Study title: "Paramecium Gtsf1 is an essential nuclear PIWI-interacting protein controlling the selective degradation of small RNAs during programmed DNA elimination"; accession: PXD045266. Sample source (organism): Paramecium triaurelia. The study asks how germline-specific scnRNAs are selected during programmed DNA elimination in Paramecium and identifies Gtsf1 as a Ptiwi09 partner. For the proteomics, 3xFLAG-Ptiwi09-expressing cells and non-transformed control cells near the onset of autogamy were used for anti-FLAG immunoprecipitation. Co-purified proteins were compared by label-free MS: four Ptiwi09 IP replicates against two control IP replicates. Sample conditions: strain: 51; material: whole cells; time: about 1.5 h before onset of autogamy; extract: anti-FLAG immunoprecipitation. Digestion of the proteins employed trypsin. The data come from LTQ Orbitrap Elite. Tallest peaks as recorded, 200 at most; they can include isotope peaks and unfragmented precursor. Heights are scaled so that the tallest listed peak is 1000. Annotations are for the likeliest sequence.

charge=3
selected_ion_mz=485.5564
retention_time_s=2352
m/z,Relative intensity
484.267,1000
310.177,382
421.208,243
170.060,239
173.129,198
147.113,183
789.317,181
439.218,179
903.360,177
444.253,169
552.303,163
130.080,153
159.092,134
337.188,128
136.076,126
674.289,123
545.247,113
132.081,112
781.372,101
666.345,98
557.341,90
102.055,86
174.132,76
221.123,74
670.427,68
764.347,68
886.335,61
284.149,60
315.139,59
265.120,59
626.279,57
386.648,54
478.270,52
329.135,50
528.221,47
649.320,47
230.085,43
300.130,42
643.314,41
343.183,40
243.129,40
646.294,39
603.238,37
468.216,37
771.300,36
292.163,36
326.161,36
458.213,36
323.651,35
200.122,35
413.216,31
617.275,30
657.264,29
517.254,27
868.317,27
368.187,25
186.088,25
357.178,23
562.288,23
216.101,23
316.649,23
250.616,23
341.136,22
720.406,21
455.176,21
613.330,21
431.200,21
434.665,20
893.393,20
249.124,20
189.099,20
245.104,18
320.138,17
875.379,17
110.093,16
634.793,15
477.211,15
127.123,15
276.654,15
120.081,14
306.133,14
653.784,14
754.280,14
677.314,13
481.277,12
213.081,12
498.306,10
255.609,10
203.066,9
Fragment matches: 310.177 [y2+]; 421.208 [y3-H2O+]; 147.113 [y1+]; 789.317 [b6+]; 439.218 [y3+]; 903.360 [b7+]; 552.303 [y4+]; 159.092 [immonium W]; 136.076 [immonium Y]; 674.289 [b5+]; 545.247 [b4+]; 781.372 [y6+]; 666.345 [y5+]; 102.055 [immonium E]; 764.347 [y6-NH3+]; 886.335 [b7-NH3+]; 626.279 [y10-NH3++]; 386.648 [b6-NH3++]; 329.135 [b5-NH3++]; 528.221 [b4-NH3+]; 649.320 [y5-NH3+]; 646.294 [a5+]; 771.300 [b6-H2O+]; 326.161 [b2-NH3+]; 458.213 [b3+]; 657.264 [b5-NH3+]; 517.254 [a4+]; 357.178 [int NLE]; 893.393 [y7-NH3+]; 634.793 [y10++]; 276.654 [y4++]; 203.066 [int DS]
Peptide matches:
1. WRDSEDNLEYK: 0.99
Mods: none | Molecular formula: C63H91N17O23 | Calculated mass: 1453.6474 Da | Explained intensity: 46% | Bonds covered: 9 of 10 | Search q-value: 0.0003